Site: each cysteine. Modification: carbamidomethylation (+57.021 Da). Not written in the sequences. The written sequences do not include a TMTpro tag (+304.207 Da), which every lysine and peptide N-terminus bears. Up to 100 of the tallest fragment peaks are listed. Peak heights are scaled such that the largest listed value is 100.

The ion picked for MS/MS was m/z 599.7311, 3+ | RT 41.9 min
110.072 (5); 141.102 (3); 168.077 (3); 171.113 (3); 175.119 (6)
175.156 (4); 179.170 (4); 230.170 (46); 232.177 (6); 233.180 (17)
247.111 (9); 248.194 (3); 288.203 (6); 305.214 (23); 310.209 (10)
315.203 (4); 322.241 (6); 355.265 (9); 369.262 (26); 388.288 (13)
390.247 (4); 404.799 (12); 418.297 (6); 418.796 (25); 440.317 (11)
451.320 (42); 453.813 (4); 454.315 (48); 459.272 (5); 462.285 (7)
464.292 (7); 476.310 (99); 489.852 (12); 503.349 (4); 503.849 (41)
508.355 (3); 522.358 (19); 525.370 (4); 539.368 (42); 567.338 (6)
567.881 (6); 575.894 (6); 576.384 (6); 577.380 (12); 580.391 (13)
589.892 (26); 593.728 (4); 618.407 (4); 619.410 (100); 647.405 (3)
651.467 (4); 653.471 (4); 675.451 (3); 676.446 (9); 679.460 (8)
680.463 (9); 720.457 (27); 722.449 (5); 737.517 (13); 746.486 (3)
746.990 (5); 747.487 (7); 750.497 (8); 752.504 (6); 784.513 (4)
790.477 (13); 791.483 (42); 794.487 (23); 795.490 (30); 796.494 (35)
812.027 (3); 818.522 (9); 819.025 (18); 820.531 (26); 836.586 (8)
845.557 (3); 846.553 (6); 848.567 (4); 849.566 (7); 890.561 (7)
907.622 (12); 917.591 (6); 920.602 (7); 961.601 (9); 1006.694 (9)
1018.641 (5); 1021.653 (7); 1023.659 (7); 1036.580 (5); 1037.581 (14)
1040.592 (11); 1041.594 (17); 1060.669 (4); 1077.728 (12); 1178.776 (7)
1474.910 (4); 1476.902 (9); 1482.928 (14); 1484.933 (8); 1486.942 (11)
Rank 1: KVAVATPAK 99%
PTMs: only the fixed ones | Elemental formula: C64[13C]21H148N14[15N]6O20 | Calculated mass: 1796.1705 Da | Share of listed intensity explained: 39% | Organism: Homo sapiens | Observed mass: 1796.171 Da | Order not fixed by the main ion series: none
Peak annotations: int(VA) = 171.113, intact tag = 305.214, y3++ = 310.209, b1++ = 369.262, b2++ = 418.796, y1+ = 451.320, b3++ = 454.315, b4++ = 503.849, y2+ = 522.358, b5++ = 539.368, b6++ = 589.892, precursor-H2O+++ = 593.728, y3+ = 619.410, y4+ = 720.457, b1+ = 737.517, b2+ = 836.586, y6+ = 890.561, b3+ = 907.622, y7+ = 961.601, b4+ = 1006.694, y8+ = 1060.669, b5+ = 1077.728, b6+ = 1178.776

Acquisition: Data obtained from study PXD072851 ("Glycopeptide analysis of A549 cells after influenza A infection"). Peptides were generated by digestion with trypsin. Fragmentation by HCD.